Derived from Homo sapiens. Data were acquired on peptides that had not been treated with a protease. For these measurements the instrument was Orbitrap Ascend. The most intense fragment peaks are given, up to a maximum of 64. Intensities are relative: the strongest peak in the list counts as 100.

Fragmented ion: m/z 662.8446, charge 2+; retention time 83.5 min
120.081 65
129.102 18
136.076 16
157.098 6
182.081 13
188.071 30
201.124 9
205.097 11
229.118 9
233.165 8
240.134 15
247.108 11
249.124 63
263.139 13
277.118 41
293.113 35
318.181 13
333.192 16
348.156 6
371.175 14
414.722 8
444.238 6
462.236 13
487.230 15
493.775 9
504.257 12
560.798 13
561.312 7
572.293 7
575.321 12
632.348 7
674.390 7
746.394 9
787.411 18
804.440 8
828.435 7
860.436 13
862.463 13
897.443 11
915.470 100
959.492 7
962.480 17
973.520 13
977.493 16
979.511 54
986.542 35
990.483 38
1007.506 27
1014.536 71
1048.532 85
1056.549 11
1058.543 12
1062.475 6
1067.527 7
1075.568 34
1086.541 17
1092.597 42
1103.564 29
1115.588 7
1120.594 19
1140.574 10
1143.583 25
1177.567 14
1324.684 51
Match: RFKEANNFLW (high, 99%)
PTMs: none; Elemental formula: C63H89N17O15; Calculated monoisotopic mass: 1323.6724 Da; Precursor mass error: +1.7 ppm; Explained intensity: 30%; Protein match: Large ribosomal subunit protein uL30 (RPL7, P18124); Position in protein: 200-209; Taxon: Homo sapiens
Peaks accounted for:
120.081  imm(F)
205.097  y1
318.181  y2
504.257  b8^2
560.798  b9^2
561.312  b4
632.348  b5
746.394  b6
860.436  b7
979.511  a8
990.483  b8-NH3
1007.506  b8
1092.597  a9
1103.564  b9-NH3
1120.594  b9
1324.684  parent